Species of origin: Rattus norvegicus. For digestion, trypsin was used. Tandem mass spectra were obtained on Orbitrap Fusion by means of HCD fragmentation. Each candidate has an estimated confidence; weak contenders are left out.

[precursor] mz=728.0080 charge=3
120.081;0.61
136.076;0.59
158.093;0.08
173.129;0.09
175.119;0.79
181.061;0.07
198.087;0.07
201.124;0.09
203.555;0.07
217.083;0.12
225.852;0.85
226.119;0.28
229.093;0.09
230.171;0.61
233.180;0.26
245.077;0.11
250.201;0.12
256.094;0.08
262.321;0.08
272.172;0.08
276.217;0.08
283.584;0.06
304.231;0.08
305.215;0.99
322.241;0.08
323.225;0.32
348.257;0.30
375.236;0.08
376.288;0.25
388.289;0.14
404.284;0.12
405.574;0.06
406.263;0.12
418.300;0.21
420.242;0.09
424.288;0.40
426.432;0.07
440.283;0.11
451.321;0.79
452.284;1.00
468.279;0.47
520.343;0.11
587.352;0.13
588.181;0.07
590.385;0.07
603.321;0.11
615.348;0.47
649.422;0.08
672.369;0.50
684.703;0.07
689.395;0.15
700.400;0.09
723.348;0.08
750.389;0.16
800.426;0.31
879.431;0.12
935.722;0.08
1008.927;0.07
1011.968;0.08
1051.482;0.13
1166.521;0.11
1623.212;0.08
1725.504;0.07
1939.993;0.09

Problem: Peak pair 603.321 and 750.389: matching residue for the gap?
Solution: That is a gap of 147.068, so it matches phenylalanine (F) (residue mass 147.068).

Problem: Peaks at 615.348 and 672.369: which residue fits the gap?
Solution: The peaks are 57.021 apart, matching glycine (G) with residue mass 57.021.

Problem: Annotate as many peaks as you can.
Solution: 175.119 y1+ +R; 375.236 y3+ +SI; 603.321 y5+ +NN; 750.389 y6+ +F; 879.431 y7+ +E; 1051.482 y9+ +GD; 452.284 b1+ +[TMTpro]-F; 615.348 b2+ +Y; 672.369 b3+ +G; 800.426 b4+ +Q; 158.093 y1-NH3+; 424.288 a1+; 587.352 a2+; 120.081 Imm-F; 136.076 Imm-Y; 305.215 tag ion

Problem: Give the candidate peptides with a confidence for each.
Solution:
* [TMTpro]-FYGQSEDGDEFNNSIR	99%

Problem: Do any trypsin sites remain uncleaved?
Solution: Missed sites: 0.

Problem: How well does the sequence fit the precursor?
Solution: The deviation from the calculated m/z of 728.0051 is +4.0 ppm.

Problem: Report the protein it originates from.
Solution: Dedicator of cytokinesis 5 (Dock5, A0A8I5ZK89), residues 777 to 792; number of other genes with the same peptide: 1.